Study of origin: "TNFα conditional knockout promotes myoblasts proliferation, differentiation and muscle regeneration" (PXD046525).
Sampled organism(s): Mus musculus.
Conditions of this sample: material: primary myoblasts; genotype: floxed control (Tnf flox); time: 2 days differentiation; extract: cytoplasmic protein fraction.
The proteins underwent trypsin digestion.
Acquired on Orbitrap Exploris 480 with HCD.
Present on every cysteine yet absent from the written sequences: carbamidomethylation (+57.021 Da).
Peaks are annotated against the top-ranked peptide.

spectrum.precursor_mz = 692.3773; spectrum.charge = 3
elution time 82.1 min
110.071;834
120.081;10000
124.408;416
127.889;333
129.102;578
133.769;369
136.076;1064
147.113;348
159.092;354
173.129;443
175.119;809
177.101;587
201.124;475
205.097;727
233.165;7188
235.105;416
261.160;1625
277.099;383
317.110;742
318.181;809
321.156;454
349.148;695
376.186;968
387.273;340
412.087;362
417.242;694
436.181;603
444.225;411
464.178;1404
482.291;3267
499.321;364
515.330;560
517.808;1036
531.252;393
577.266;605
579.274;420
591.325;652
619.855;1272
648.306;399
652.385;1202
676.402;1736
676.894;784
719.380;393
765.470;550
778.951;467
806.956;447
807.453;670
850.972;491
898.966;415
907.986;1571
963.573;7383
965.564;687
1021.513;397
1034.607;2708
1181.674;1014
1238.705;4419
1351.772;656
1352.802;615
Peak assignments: 110.071 is H immonium; 120.081 is F immonium; 175.119 is y1; 177.101 is internal GF-CO; 205.097 is internal GF; 233.165 is a2; 261.160 is b2; 317.110 is internal N(deam)SGG; 318.181 is y5-NH3^2; 349.148 is internal SGGF; 376.186 is b3; 387.273 is y3; 482.291 is y8^2; 515.330 is y4; 517.808 is y9^2; 577.266 is b6; 619.855 is y11^2; 652.385 is y5; 676.402 is y12^2; 765.470 is y6; 806.956 is y15^2; 807.453 is y15^2+i; 898.966 is y17-H2O^2; 907.986 is y17^2; 963.573 is y8; 1034.607 is y9; 1181.674 is y10; 1238.705 is y11; 1351.772 is y12
Candidate sequences:
- FLN(deam)SGGFIGFAPTIHQIVR [90%]
Elemental formula: C98H147N25O25; Calculated monoisotopic mass: 2074.1000 Da; Error: +4.9 ppm; Cleavages seen: 14 of 18; From protein: Multifunctional procollagen lysine hydroxylase and glycosyltransferase LH3 (Plod3, Q9R0E1); Species: Mus musculus; Measured neutral mass: 2074.110 Da; Order not shown by the fragments: F1-L2, P12-T13, I17-V18